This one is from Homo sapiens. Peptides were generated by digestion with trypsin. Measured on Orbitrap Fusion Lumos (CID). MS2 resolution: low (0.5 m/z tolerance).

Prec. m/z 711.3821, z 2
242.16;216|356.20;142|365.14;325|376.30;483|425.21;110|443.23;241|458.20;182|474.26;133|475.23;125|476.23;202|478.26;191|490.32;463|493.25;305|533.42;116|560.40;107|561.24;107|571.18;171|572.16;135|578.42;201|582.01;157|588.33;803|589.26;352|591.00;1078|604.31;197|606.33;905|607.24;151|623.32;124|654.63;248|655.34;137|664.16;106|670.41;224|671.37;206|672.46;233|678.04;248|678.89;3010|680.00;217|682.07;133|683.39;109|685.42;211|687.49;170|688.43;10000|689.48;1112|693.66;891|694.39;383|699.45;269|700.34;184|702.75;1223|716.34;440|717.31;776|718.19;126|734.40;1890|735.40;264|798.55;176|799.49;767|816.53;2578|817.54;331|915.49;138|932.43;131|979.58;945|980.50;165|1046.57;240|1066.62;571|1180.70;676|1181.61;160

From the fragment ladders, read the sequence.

A precursor at m/z 711.3821 with charge 2+ means a neutral mass of 1420.750 Da.

y ions, from the C-terminus, starting at water plus a proton (19.018):
y1 376.30: +357.28 = K(+229.16)
y2 490.32: +114.02 = N
y4 688.43: +198.11 = a gap (could be P + T, or V + V, in either order)
y5 816.53: +128.10 = Q
y6 979.58: +163.05 = Y
y7 1066.62: +87.04 = S
y8 1180.70: +114.08 = N
From the end of the y ladder to the whole peptide (MH+): 241.06 = a gap (could be L/I + Q, in either order)

Reading from the N-terminal end, the b series starts at a proton (1.007):
b2 242.16: +241.15 = a gap (could be L/I + Q, in either order)
b4 443.23: +201.07 = a gap (could be N + S, in either order)
b5 606.33: +163.10 = Y
b6 734.40: +128.07 = Q
b? 1046.57: +312.17 = a gap consistent with R + R
Step from the last b ion to MH+ less water: 357.18 = K(+229.16)

What the steps support is [241.15]NSYQ[198.11]NK[TMT6plex]; they leave the rest open.

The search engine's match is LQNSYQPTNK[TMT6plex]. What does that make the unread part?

241.15 = LQ (calculated 241.143)
198.11 = PT (calculated 198.100)
Total: 1420.751 Da calculated, 1420.750 Da from the precursor.

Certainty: firm, 99%
Identified fragments: 376.30 y1 +K[TMT6plex], 490.32 y2 +N, 688.43 y4 +PT, 816.53 y5 +Q, 979.58 y6 +Y, 1066.62 y7 +S, 1180.70 y8 +N, 591.00 y8++, 242.16 b2 +LQ, 443.23 b4 +NS, 606.33 b5 +Y, 734.40 b6 +Q, 1046.57 b9 +PTN, 670.41 y4-H2O, 799.49 y5-NH3, 588.33 b5-H2O, 716.34 b6-H2O, 717.31 b6-NH3, 578.42 a5, 702.75 precursor-H2O++, 607.24 b5 isotope, 689.48 y4 isotope, 718.19 b6-NH3 isotope, 735.40 b6 isotope, 817.54 y5 isotope, 980.50 y6 isotope, 1181.61 y8 isotope